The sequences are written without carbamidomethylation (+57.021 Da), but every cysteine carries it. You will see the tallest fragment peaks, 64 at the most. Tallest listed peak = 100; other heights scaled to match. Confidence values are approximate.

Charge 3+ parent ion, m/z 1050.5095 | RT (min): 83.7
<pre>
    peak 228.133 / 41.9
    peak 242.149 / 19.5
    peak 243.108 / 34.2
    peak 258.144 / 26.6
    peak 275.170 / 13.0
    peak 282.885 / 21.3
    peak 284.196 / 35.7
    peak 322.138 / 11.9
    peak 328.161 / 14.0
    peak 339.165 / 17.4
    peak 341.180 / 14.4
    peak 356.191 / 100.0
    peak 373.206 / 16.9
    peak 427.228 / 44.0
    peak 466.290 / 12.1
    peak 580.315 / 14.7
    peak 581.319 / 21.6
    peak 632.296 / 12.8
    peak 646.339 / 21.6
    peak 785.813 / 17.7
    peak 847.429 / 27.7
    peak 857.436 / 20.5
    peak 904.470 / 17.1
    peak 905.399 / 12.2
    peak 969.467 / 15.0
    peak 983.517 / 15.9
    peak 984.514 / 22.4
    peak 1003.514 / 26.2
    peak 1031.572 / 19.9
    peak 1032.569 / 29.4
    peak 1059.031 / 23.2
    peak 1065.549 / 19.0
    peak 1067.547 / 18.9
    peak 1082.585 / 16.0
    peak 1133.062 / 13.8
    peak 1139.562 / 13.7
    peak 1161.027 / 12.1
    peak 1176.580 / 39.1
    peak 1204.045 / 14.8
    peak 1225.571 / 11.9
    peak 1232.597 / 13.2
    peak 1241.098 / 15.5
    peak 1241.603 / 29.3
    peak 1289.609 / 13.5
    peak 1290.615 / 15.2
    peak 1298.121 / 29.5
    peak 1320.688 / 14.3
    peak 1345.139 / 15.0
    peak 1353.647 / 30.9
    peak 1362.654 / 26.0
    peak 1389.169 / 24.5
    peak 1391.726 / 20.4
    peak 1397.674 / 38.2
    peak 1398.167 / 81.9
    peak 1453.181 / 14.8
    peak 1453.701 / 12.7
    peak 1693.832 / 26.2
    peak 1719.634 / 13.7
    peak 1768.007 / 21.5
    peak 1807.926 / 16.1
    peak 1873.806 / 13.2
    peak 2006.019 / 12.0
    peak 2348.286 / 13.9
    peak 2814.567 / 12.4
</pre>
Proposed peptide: NLQAQNESMQAQISSQATHVSHIEEIQK
Posterior probability: 99%
Runners-up: n/a
Elemental formula: C130H213N41O48S
Calculated mass: 3148.5207 Da
Explained intensity: 63%
Bond coverage: 16 of 27
Source protein: Kinectin 1 (KTN1, A0A671USX8)
Protein's organism: Sparus aurata
Ions assigned: {"b2": 228.133, "internal-LQ": 242.149, "internal-QN": 243.108, "y2-NH3": 258.144, "y2": 275.170, "internal-QAQ": 328.161, "b3-NH3": 339.165, "b3": 356.191, "b4": 427.228, "y5": 646.339, "y15++": 847.429, "y8": 983.517, "y18++": 1003.514, "y19-NH3++": 1059.031, "y9-NH3": 1065.549, "y19++": 1067.547, "y9": 1082.585, "y20++": 1133.062, "y21++": 1176.580, "y22-NH3++": 1232.597, "y22++": 1241.098, "y22++ M+1": 1241.603, "y23-NH3++": 1289.609, "y23++": 1298.121, "y11": 1320.688, "y24-NH3++": 1353.647, "y25-NH3++": 1389.169, "y12": 1391.726, "y25++": 1397.674, "y25++ M+1": 1398.167, "y26-NH3++": 1453.181, "y15": 1693.832, "y18": 2006.019}

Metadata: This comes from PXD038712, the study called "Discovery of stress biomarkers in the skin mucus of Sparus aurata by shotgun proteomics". The sample was taken from Sparus aurata. Protein digestion was performed with trypsin. Acquisition was done on Q Exactive.